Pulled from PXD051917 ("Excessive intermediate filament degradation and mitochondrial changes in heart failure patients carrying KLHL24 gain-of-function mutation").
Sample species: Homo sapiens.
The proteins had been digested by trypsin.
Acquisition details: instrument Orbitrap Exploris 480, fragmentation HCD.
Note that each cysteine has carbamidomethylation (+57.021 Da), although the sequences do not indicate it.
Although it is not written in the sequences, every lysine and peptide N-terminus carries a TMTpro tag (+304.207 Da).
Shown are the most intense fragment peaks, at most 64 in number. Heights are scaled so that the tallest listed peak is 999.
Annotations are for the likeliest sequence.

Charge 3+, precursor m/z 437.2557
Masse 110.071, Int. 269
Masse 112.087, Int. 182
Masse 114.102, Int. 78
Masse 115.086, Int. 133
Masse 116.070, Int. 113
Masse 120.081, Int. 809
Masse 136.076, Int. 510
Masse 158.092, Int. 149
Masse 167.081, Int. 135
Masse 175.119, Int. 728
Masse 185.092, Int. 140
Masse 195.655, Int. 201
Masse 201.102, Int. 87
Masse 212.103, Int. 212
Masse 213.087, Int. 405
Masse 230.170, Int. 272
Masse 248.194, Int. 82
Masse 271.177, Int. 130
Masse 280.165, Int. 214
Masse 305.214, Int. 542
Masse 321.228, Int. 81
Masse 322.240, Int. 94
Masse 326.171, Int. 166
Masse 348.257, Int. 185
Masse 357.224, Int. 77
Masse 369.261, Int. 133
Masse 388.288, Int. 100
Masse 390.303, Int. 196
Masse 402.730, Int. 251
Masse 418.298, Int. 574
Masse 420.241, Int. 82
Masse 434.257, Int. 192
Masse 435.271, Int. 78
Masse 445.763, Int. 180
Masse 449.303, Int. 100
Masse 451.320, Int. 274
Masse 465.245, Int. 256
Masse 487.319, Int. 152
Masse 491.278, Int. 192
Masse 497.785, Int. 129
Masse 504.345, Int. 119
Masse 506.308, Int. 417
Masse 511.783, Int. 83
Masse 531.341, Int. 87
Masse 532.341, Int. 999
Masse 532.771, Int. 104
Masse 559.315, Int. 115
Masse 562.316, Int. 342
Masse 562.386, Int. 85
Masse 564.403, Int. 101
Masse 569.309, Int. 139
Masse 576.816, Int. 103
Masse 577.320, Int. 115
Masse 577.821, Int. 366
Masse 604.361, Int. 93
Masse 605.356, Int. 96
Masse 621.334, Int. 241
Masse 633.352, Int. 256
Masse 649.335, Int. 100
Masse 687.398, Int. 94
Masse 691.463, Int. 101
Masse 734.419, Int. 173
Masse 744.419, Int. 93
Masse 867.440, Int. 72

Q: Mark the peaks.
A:
y1: 175.119
y3: 435.271
y4: 506.308
y5: 621.334
y6: 734.419
y7++: 445.763
b1: 420.241
b4++: 402.730
b6++: 511.783
y1-NH3: 158.092
y2-NH3: 271.177
b2-NH3: 559.315
Imm-R-NH3: 112.087
Imm-F: 120.081
intact tag: 305.214

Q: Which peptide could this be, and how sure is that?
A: {"DRIDAFLR": "99%"}

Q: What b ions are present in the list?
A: b1, b4 and b6.